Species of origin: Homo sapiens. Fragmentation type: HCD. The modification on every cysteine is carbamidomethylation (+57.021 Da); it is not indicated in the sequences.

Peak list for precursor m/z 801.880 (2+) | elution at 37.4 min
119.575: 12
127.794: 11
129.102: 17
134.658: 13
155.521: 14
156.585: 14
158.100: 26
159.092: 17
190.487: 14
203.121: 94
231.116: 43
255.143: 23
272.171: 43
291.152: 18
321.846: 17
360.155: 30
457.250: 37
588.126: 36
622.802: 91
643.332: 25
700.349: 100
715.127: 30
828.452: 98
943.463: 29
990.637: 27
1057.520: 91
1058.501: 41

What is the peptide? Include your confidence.
1) MVEWNDKGWGQPR (prob. 0.99)

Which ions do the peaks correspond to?
159.092 Imm-W | 203.121 a2 | 231.116 b2 | 255.143 y2-17 | 272.171 y2 | 360.155 b3 | 457.250 y4 | 643.332 y5 | 700.349 y6 | 828.452 y7 | 943.463 y8 | 1057.520 y9

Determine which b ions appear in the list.
b2 and b3.

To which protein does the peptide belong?
Branched-chain-amino-acid aminotransferase, mitochondrial (BCAT2, O15382), residues 67 to 79.

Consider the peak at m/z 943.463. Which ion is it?
For m/z 943.463, the assignment is y8: the last 8 residues (DKGWGQPR), charge 1+.

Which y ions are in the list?
y2, y4, y5, y6, y7, y8 and y9.